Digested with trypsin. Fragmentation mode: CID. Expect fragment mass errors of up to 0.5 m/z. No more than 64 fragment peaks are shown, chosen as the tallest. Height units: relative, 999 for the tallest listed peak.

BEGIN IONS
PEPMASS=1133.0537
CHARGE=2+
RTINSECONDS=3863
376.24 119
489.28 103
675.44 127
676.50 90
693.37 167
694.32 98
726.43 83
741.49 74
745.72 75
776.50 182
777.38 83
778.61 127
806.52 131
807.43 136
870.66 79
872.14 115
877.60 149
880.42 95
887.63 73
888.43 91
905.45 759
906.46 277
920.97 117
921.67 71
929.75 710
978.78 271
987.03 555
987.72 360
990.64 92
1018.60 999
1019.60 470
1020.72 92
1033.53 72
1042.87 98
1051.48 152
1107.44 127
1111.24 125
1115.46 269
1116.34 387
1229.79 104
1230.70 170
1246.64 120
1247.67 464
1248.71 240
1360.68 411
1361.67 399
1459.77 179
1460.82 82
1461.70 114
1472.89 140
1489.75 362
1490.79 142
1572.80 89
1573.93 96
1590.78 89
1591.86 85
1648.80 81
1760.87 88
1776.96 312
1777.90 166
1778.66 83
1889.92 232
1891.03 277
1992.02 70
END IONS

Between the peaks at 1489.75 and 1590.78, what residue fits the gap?
A difference of 101.03 is observed; it matches threonine (T), residue mass 101.05.

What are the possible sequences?
YEDREIVINNNETGEITQK, 0.99

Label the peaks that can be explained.
376.24 [y3+] | 489.28 [y4+] | 675.44 [y6+] | 776.50 [y7+] | 1019.60 [y9+] | 1247.67 [y11+] | 1360.68 [y12+] | 1459.77 [y13+] | 929.75 [y16++] | 987.03 [y17++] | 693.37 [b5+] | 806.52 [b6+] | 1018.60 [b8+] | 1246.64 [b10+] | 1489.75 [b12+] | 745.72 [b12++] | 1590.78 [b13+] | 1776.96 [b15+] | 1889.92 [b16+] | 1230.70 [y11-NH3+] | 888.43 [b7-NH3+] | 990.64 [a8+] | 905.45 [b7+ or y8+] | 1572.80 [y14+ or b13-H2O+] | 694.32 [b5+ M+1] | 777.38 [y7+ M+1] | 1020.72 [y9+ M+1] | 1248.71 [y11+ M+1] | 1361.67 [y12+ M+1] | 1460.82 [y13+ M+1] | 1490.79 [b12+ M+1] | 1591.86 [b13+ M+1] | 1777.90 [b15+ M+1] | 1891.03 [b16+ M+1]

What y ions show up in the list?
y3, y4, y6, y7, y9, y11, y12, y13, y16 and y17.

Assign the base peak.
The ion b8+ gives the peak at m/z 1018.60; it corresponds to the first 8 residues (YEDREIVI), charge 1+.